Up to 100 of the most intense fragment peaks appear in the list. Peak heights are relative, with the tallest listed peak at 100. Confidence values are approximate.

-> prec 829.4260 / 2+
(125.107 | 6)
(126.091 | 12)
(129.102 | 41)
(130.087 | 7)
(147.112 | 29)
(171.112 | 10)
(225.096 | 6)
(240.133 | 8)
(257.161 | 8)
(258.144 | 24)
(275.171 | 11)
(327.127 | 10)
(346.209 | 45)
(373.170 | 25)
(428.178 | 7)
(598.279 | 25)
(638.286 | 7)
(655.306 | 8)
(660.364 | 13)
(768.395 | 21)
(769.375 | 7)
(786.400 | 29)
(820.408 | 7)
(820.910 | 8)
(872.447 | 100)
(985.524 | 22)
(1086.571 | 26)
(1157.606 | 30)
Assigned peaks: {"y1": 147.112, "y2": 275.171, "y3": 346.209, "y6": 660.364, "y8": 872.447, "y9": 985.524, "y10": 1086.571, "y11": 1157.606, "b1": 171.112, "b2": 258.144, "b3": 373.170, "b7": 786.400, "y1-H2O": 129.102, "y1-NH3": 130.087, "y2-H2O": 257.161, "b2-H2O": 240.133, "b6-H2O": 655.306, "b7-H2O": 768.395, "b7-NH3": 769.375, "b11-H2O++": 598.279, "p-H2O++": 820.408, "p-NH3++": 820.910, "int PDN": 327.127, "int PDNT": 428.178}
ID: [Acetyl]-KSDQATLPDNTVAQK (0.85); else none of these (0.15)
Precursor error: +3.4 ppm; Bond coverage: 11 of 14; Source protein: Myosin motor domain-containing protein (DPMN_026642, A0A9D4RDQ0); Species: Dreissena polymorpha

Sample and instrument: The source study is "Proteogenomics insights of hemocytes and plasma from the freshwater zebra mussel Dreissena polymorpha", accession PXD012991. Organism: Dreissena polymorpha. Enzyme: trypsin. Note that the instrument was Q Exactive.